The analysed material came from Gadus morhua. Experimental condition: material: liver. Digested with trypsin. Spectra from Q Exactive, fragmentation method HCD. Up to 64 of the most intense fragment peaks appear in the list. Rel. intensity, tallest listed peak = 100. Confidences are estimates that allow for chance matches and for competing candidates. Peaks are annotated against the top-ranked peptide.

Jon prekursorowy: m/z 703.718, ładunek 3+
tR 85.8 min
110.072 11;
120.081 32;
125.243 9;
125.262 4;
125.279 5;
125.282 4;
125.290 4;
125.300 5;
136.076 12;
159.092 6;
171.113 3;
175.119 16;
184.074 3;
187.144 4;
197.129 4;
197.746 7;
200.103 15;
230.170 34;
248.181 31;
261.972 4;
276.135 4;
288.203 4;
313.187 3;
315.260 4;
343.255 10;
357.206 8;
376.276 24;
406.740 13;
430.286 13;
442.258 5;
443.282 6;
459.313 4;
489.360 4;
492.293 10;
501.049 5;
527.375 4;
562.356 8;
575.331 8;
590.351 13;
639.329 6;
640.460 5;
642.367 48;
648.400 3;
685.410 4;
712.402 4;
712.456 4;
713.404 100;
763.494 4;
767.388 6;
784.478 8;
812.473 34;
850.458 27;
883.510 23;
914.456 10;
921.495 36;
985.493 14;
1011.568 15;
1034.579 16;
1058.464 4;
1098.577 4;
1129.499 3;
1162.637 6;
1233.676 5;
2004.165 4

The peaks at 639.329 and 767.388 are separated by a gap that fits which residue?
Delta = 128.059; match: glutamine (Q) (residue mass 128.059).

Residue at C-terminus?
R = arginine.

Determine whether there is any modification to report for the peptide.
Yes, namely a TMT 6/10/11-plex tag on the N-terminus and oxidation on M13.

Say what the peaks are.
175.119 → y1 +R
288.203 → y2 +L
492.293 → y4 +GF
639.329 → y5 +M(ox)
767.388 → y6 +Q
914.456 → y7 +F
985.493 → y8 +A
1098.577 → y9 +L
343.255 → b1 +(tmt)-L
430.286 → b2 +S
642.367 → b4 +PD
713.404 → b5 +A
812.473 → b6 +V
883.510 → b7 +A
1011.568 → b8 +Q
575.331 → y5-64
850.458 → y7-64
921.495 → y8-64
1034.579 → y9-64
1162.637 → y10-64
1233.676 → y11-64
315.260 → a1
685.410 → a5
784.478 → a6
171.113 → AV internal
200.103 → AQ internal
276.135 → FQ internal
313.187 → AQL internal
120.081 → imm(F)
230.170 → intact tag

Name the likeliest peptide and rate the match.
* (tmt)-LSPDAVAQLAFQM(ox)GFLR [0.99]

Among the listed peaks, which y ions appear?
y1, y2, y4, y5, y6, y7, y8 and y9.

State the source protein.
Choline/carnitine acyltransferase domain-containing protein (cpt2, A0A8C4Z667), residues 467 to 483.

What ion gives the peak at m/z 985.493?
The annotation at m/z 985.493 is y8, which stands for the last 8 residues (AFQMGFLR), charge 1+.

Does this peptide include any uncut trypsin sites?
Missed sites: 0.